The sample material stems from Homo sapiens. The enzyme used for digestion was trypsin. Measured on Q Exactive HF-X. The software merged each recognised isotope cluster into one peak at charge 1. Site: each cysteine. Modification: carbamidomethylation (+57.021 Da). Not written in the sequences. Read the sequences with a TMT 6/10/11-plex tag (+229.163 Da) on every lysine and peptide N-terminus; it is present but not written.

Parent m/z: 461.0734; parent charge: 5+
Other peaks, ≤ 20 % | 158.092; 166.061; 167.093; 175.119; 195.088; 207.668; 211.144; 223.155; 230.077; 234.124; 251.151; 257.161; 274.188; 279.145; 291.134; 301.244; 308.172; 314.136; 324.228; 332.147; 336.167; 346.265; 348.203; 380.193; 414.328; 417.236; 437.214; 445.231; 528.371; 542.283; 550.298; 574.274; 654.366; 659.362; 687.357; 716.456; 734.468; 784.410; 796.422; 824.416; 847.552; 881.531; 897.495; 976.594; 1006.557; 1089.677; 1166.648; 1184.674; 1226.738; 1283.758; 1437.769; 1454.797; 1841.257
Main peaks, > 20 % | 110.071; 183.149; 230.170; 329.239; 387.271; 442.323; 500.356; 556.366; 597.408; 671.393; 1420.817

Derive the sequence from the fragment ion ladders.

The 5+ precursor at m/z 461.0734 corresponds to a neutral mass of 2300.331 Da.

y series (read from the C-terminus; start 19.018, water plus a proton):
y1 175.119: +156.101 = R
y2 274.188: +99.069 = V
y3 387.271: +113.083 = L/I
y4 500.356: +113.085 = L/I
y5 597.408: +97.052 = P
y6 734.468: +137.060 = H
y7 847.552: +113.084 = L/I
y8 976.594: +129.042 = E
y9 1089.677: +113.083 = L/I
y10 1226.738: +137.061 = H
y11 1283.758: +57.020 = G
y12 1420.817: +137.059 = H
Between the last y ion and the whole peptide (MH+): 880.52 = residues not identified by this step

b series, reading in from the N-terminus, initial value a proton (1.007):
b1 329.239: +328.232 = V with the terminal +229.16
b2 442.323: +113.084 = L/I
b3 556.366: +114.043 = N
b4 671.393: +115.027 = D
b6 881.531: +210.138 = a gap that fits L/I + P (order open)
b? 1454.797: +573.266 = residues not identified by this step

So far the sequence reads VLND{210.138}HGHLELHPLLVR, with masses in place of the unread parts. Mass does not tell L from I, so L stands for either.

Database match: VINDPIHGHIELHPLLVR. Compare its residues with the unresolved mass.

Gap 210.138 -> PI (210.137)
The peptide's calculated mass is 2300.332 Da.

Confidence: 99%
Assigned peaks:
- Imm-H, 110.071
- y1-NH3, 158.092
- internal HG-CO, 167.093
- y1, 175.119
- internal PI-CO, 183.149
- internal HG, 195.088
- internal PI, 211.144
- internal IH-CO, 223.155
- internal ND, 230.077
- intact tag, 230.170
- internal IH, 251.151
- y2-NH3, 257.161
- y2, 274.188
- a1, 301.244
- internal IHG, 308.172
- internal PLL, 324.228
- b1, 329.239
- internal HGH, 332.147
- internal PIH, 348.203
- internal HIE, 380.193
- y3, 387.271
- a2, 414.328
- internal GHIE, 437.214
- b2, 442.323
- internal IHGH, 445.231
- y4, 500.356
- a3, 528.371
- internal PIHGH, 542.283
- b3, 556.366
- y5, 597.408
- b4-NH3, 654.366
- b4, 671.393
- y6, 734.468
- y7, 847.552
- b6, 881.531
- y8, 976.594
- y9, 1089.677
- y10, 1226.738
- y11, 1283.758
- y12, 1420.817
- b11-NH3, 1437.769
- b11, 1454.797